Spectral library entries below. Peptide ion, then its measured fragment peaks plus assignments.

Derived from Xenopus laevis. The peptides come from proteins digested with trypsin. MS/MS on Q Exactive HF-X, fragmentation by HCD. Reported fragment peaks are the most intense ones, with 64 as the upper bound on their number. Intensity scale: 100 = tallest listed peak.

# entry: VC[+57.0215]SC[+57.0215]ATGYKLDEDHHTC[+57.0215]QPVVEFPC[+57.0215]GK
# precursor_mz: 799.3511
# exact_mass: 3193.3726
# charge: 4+
|MZ|rel. int.|Ion|
|---:|---:|---:|
|110.071|18|immonium H|
|117.102|49||
|120.081|13|immonium F|
|129.102|25|y(1)-H2O|
|133.043|19|immonium C(cam)|
|136.076|11|immonium Y|
|143.118|12||
|157.061|7||
|169.097|6||
|169.133|15||
|174.160|10||
|204.086|6||
|204.135|18|y(2)|
|213.527|35||
|228.099|7||
|232.111|20|a(2)|
|243.080|21||
|248.070|9|internal C[+57.0215]S|
|256.129|11||
|258.090|12|internal PC[+57.0215]|
|260.106|54|b(2)|
|274.092|12||
|275.125|7|internal HH|
|301.644|22||
|364.164|11|y(3)|
|407.229|6||
|443.207|7|y(4)-H2O|
|461.218|100|y(4)|
|608.284|38|y(5)|
|664.265|7||
|688.605|11||
|701.348|14||
|719.362|17||
|721.624|10|b(18)^3|
|729.382|8||
|737.330|36|y(6)|
|779.856|7|y(13)^2|
|780.364|10|y(13)^2 iso1|
|836.397|52|y(7)|
|839.383|13|y(21)^3|
|848.388|16|y(14)^2|
|896.871|6||
|906.890|7||
|938.391|9||
|943.883|7||
|950.083|11|y(24)^3|
|952.389|14||
|973.091|9||
|973.425|28||
|979.096|23|y(25)^3|
|1026.772|8||
|1032.417|13||
|1032.528|25|y(9)|
|1032.776|25||
|1036.933|6||
|1050.954|6||
|1081.935|23|b(18)^2|
|1084.490|7|y(18)^2|
|1140.022|7|y(19)-NH3^2|
|1149.031|6||
|1156.484|8||
|1240.518|9||
|1320.611|8|y(11)|
|1421.659|9|y(12)|
//
Reliability: 0.99

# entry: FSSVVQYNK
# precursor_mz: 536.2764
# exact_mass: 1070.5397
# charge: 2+
|MZ|rel. int.|Ion|
|---:|---:|---:|
|101.071|7|immonium Q|
|102.055|5||
|105.066|3||
|110.071|9||
|120.081|100|immonium F|
|129.102|29|y(1)-H2O|
|130.086|5|y(1)-NH3|
|133.043|2||
|136.076|14|immonium Y|
|141.102|5||
|147.113|9|y(1)|
|149.045|2||
|159.091|3||
|159.112|9|internal SV-CO|
|162.091|10||
|167.055|9||
|169.133|3||
|171.112|6||
|175.118|5||
|178.053|5||
|187.107|7|internal SV|
|189.102|4||
|199.107|6||
|207.112|29|a(2)|
|213.086|3||
|217.097|9|b(2)-H2O|
|223.063|3||
|226.118|5||
|227.102|4||
|228.134|10|internal VQ|
|235.107|13|b(2)|
|240.134|3||
|244.129|2|y(2)-NH3|
|244.165|3||
|249.159|3||
|256.128|5|internal SSV-H2O|
|260.196|7||
|261.155|10|y(2)|
|274.139|4|internal SSV|
|277.154|5||
|281.051|2||
|286.118|6||
|299.061|30||
|301.633|8||
|304.128|11|b(3)-H2O|
|344.975|4||
|359.028|4||
|373.206|3|internal SSVV|
|403.196|3|b(4)-H2O|
|408.216|5||
|414.234|4|internal SVVQ|
|415.036|11||
|424.219|17|y(3)|
|449.239|3||
|513.759|2||
|534.265|5|y(4)-H2O|
|552.277|10|y(4)|
|563.292|4||
|611.820|18||
|651.345|17|y(5)|
|662.342|4||
|750.412|5|y(6)|
|837.444|15|y(7)|
|924.475|13|y(8)|
//
Reliability: 0.99

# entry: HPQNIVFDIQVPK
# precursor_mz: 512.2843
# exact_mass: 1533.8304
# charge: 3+
|MZ|rel. int.|Ion|
|---:|---:|---:|
|101.071|11|immonium Q|
|102.055|13||
|102.068|8||
|104.263|9||
|110.071|28|immonium H|
|117.561|9||
|119.856|9||
|120.077|8||
|120.081|100|immonium F|
|129.102|80|y(1)-H2O|
|130.086|12|y(1)-NH3|
|133.060|10||
|136.076|51||
|136.089|8||
|147.112|39|y(1)|
|159.092|11||
|171.112|12||
|174.160|12||
|174.914|9||
|175.119|18||
|185.165|14||
|213.399|71||
|215.139|12||
|226.118|8|internal PQ|
|227.051|9||
|235.118|28|b(2)|
|239.114|15|b(4)^2|
|242.149|9|internal IQ|
|244.166|46|y(2)|
|263.103|15|internal FD|
|273.144|18||
|281.659|18||
|301.646|42||
|340.161|12|internal PQN|
|343.233|10|y(3)|
|345.166|11|b(3)-H2O|
|357.174|14|internal DIQ|
|402.087|29||
|425.199|9||
|448.091|11||
|456.246|11|internal DIQV|
|459.210|25|b(4)-H2O|
|477.221|49|b(4)|
|504.244|22|internal FDIQ|
|572.291|24|b(5)-H2O|
|584.377|18|y(5)|
|590.305|40|b(5)|
|603.314|16||
|626.089|12||
|689.377|10|b(6)|
|699.401|11|y(6)|
|822.617|10||
|846.471|28|y(7)|
|1049.193|9||
|1448.929|9||
//
Reliability: 0.99

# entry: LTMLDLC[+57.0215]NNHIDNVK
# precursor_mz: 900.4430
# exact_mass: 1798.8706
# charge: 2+
|MZ|rel. int.|Ion|
|---:|---:|---:|
|104.053|91|immonium M|
|129.102|56|y(1)-H2O|
|130.086|23|y(1)-NH3|
|142.122|13||
|147.113|41|y(1)|
|174.160|25||
|179.048|12||
|187.144|37|a(2)|
|197.128|40|b(2)-H2O|
|199.107|12||
|205.100|13|internal TM-CO|
|215.139|67|b(2)|
|217.136|29|internal ML-CO|
|229.118|11|internal LD|
|233.095|22|internal TM|
|245.131|12|internal ML|
|246.181|16|y(2)|
|280.096|12||
|283.147|11||
|301.638|29||
|328.169|100|b(3)-H2O|
|342.203|12|internal LDL|
|346.179|25|b(3)|
|360.159|40|internal MLD|
|360.223|27|y(3)|
|377.148|32||
|379.145|15||
|443.195|12||
|444.171|15||
|461.207|21|internal TMLD|
|471.184|15||
|475.249|36|y(4)|
|531.267|16||
|556.279|12|b(5)-H2O|
|574.290|24|b(5)|
|588.333|26|y(5)|
|613.800|18|y(10)^2|
|639.266|12||
|671.314|16|y(11)^2|
|721.834|11||
|725.393|32|y(6)|
|727.856|15|y(12)^2|
|754.293|15||
|784.865|11|y(13)-NH3^2|
|793.373|13|y(13)^2|
|793.881|28||
|839.438|13|y(7)|
|867.378|21||
|891.926|13|precursor-NH3^2|
|953.477|34|y(8)|
|967.406|9||
|1096.476|20|y(9)-NH3|
|1113.508|65|y(9)|
|1170.566|10||
|1195.513|13|b(10)-NH3|
|1209.553|13|y(10)-NH3|
|1212.543|11|b(10)|
|1226.597|41|y(10)|
|1257.599|15||
|1324.593|15|y(11)-NH3|
|1325.607|15|y(11)-NH3 iso1|
|1341.621|60|y(11)|
|1437.683|10|y(12)-NH3|
|1454.712|27|y(12)|
//
Reliability: 0.99